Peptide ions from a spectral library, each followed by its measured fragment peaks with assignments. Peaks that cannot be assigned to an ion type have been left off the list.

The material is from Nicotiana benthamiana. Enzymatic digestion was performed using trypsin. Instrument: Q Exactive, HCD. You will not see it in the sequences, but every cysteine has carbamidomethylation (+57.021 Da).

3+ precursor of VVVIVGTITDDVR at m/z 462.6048
171.150(56.39) = a2
175.119(57.83) = y1
199.144(39.58) = b2
274.187(100.00) = y2
298.213(23.74) = b3
312.227(9.53) = internal VVI
389.215(19.63) = y3
401.207(7.79) = y7-H2O^2
411.296(19.83) = b4
429.724(6.51) = y8-H2O^2
504.242(37.12) = y4
605.287(86.85) = y5
718.373(12.32) = y6
858.433(13.83) = y8-H2O
876.448(22.55) = y8
957.501(22.77) = y9-H2O
975.516(17.41) = y9
ID confidence: confident

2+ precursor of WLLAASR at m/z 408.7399
157.132(1.94) = internal LA-CO
158.092(4.64) = y1-NH3
159.091(37.08) = imm(W)
175.119(14.59) = y1
185.128(3.11) = internal LA
199.179(2.70) = internal LL-CO
227.175(1.91) = internal LL
245.124(5.85) = y2-NH3
262.150(2.25) = y2
272.175(44.65) = a2
298.211(1.27) = internal LLA
300.170(10.91) = b2
316.161(4.88) = y3-NH3
333.188(7.86) = y3
386.218(2.18) = y4-H2O
387.198(2.96) = y4-NH3
400.224(4.26) = parent-NH3^2
404.224(37.38) = y4
499.298(3.91) = y5-H2O
500.286(3.25) = y5-NH3
517.308(100.00) = y5
612.379(1.29) = y6-H2O
613.365(1.16) = y6-NH3
630.391(47.39) = y6
ID confidence: confident